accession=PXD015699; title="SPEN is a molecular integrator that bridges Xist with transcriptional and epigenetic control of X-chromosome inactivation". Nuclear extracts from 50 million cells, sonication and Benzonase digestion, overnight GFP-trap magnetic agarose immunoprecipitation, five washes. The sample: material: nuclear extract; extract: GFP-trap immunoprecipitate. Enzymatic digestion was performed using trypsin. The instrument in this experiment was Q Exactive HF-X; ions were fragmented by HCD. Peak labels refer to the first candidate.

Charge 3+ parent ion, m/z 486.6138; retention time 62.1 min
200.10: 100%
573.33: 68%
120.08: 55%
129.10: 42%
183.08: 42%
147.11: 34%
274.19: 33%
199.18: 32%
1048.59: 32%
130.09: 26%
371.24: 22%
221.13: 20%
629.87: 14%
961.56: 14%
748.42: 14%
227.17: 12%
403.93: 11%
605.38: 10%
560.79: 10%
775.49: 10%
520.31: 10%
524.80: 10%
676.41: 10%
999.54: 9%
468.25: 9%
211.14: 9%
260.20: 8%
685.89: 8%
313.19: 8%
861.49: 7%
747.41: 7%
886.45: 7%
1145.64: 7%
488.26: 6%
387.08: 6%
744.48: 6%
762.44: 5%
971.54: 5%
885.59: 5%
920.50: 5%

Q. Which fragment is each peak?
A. y1-H2O 129.10, y1-NH3 130.09, y1 147.11, b2-NH3 183.08, b2 200.10, int(LP) 211.14, y2 260.20, b3 313.19, y4 520.31, y8++ 524.80, y9++ 573.33, y10++ 629.87, y5 676.41, y6 775.49, b8-H2O 920.50, y7 961.56, y8 1048.59, y9 1145.64

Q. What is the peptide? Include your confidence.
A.
- AQLPSWVRPYLK (0.99)

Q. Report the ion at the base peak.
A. The annotation at m/z 200.10 is b2, which stands for the first 2 residues (AQ), charge 1+.

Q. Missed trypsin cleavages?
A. No missed cleavages.